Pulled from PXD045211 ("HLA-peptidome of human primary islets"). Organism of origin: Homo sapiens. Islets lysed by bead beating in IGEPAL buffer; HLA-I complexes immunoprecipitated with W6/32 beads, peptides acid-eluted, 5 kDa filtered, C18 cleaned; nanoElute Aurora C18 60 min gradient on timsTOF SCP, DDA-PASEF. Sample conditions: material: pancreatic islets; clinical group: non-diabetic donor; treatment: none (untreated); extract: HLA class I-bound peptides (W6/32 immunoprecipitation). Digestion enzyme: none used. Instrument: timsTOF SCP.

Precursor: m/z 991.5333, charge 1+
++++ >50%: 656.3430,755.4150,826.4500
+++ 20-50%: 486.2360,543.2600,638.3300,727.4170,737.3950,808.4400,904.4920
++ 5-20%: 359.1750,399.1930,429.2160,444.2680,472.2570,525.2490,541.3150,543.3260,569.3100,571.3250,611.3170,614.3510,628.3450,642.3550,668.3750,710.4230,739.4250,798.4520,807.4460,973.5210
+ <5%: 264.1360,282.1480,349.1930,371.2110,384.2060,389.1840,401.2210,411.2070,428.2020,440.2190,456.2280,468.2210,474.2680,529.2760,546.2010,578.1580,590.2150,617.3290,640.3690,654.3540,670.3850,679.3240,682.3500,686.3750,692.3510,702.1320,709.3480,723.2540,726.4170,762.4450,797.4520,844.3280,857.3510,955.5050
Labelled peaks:
mz,ion
807.4460,y8
904.4920,y9 +P
282.1480,b3 +SPP
429.2160,b4 +F
486.2360,b5 +G
543.2600,b6 +G
656.3430,b7 +L
755.4150,b8 +V
826.4500,b9 +A
468.2210,b5-18
525.2490,b6-18
638.3300,b7-18
737.3950,b8-18
808.4400,b9-18
401.2210,a4
628.3450,a7
727.4170,a8
798.4520,a9
973.5210,parent-18
359.1750,int. PFGG
456.2280,int. PPFGG
472.2570,int. PFGGL
569.3100,int. PPFGGL
571.3250,int. PFGGLV
Potential peptides:
- SPPFGGLVAF, probability 99%
Molecular formula: C49H70N10O12
Theoretical neutral mass: 990.5175 Da
Mass error: +8.6 ppm
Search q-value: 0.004
Taxon: Homo sapiens
Measured neutral mass: 990.526 Da